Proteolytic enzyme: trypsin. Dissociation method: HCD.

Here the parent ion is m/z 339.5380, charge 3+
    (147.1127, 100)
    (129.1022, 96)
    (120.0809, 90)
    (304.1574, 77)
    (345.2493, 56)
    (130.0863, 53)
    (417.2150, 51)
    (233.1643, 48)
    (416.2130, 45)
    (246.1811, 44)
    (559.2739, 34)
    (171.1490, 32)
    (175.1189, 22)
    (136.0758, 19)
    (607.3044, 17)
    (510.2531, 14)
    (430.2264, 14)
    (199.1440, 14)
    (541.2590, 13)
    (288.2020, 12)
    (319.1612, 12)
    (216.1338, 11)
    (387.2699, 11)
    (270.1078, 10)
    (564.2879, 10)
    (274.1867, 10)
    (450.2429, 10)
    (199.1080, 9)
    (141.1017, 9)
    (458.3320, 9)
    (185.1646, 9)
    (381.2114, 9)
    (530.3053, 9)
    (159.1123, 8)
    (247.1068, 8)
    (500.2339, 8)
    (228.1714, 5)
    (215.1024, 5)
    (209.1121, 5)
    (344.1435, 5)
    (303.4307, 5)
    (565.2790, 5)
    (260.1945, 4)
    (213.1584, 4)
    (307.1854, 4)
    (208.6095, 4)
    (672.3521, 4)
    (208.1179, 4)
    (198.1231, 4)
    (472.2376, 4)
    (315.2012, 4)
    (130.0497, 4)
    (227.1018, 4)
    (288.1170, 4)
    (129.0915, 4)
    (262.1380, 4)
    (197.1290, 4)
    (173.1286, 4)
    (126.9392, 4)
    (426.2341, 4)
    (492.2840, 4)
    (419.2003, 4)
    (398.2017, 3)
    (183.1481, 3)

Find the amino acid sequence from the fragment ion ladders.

A precursor at m/z 339.5380 with charge 3+ means a neutral mass of 1015.592 Da.

y ladder, starting at 19.018 for water plus a proton, read from the C-terminus:
y1 147.1127: +128.0949 = K
y2 246.1811: +99.0684 = V
y3 345.2493: +99.0682 = V
y4 458.3320: +113.0827 = L/I
Mass difference, last y ion to MH+: 558.27 = residues not identified by this step

b fragments, read from the N-terminus, starting with one proton (1.007):
b2 216.1338: +215.1265 = possibly K + S
b3 315.2012: +99.0674 = V
b4 430.2264: +115.0252 = D
b5 559.2739: +129.0475 = E
b6 672.3521: +113.0782 = L/I
Delta (MH+ - H2O - last b): 326.24 = residues not identified by this step

What the steps support is <215.1265>VDELVVK; they leave the rest open. Mass does not tell L from I, so L stands for either.

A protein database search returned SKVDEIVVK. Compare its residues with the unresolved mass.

Gap 215.1265 -> SK (215.127)
Whole peptide: calculated 1015.591 Da, measured 1015.592.

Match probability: 0.99
Explained peaks: 129.1022 is y1-H2O | 130.0863 is y1-NH3 | 147.1127 is y1 | 173.1286 is y3²⁺ | 198.1231 is b2-H2O | 199.1080 is b2-NH3 | 216.1338 is b2 | 228.1714 is y2-H2O | 246.1811 is y2 | 315.2012 is b3 | 344.1435 is int. VDE | 345.2493 is y3 | 430.2264 is b4 | 458.3320 is y4 | 472.2376 is int. KVDE | 541.2590 is b5-H2O | 559.2739 is b5 | 672.3521 is b6